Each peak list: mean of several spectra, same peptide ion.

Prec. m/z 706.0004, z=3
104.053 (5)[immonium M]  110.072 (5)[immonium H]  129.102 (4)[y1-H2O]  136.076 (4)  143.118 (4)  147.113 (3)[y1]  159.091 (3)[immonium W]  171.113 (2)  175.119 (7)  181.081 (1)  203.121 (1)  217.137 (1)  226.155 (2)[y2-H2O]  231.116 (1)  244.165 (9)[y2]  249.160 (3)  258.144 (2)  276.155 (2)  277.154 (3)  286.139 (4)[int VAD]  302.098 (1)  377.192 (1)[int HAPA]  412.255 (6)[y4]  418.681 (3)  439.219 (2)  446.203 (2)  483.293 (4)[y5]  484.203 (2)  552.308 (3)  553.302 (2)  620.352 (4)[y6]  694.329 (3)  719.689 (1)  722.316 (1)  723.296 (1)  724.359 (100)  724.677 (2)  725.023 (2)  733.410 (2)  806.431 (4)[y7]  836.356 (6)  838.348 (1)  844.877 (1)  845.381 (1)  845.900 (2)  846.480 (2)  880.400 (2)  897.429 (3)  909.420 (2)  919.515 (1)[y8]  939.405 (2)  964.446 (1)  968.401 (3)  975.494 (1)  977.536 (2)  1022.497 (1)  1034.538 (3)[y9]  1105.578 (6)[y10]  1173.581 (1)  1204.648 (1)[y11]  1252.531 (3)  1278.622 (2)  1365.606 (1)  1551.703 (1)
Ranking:
1) DLRC(+79.97)VNMVADLWHAPAPK (0.99)
Mods: phosphorylation on C4 | Monoisotopic mass: 2114.9795 Da | Share of listed intensity explained: 25% | Backbone bonds with an ion: 10 of 17 | Residues whose order the peaks leave open: D1-M7, P15-A16

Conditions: The sample under study is from Escherichia coli. Ion dissociation was performed by HCD.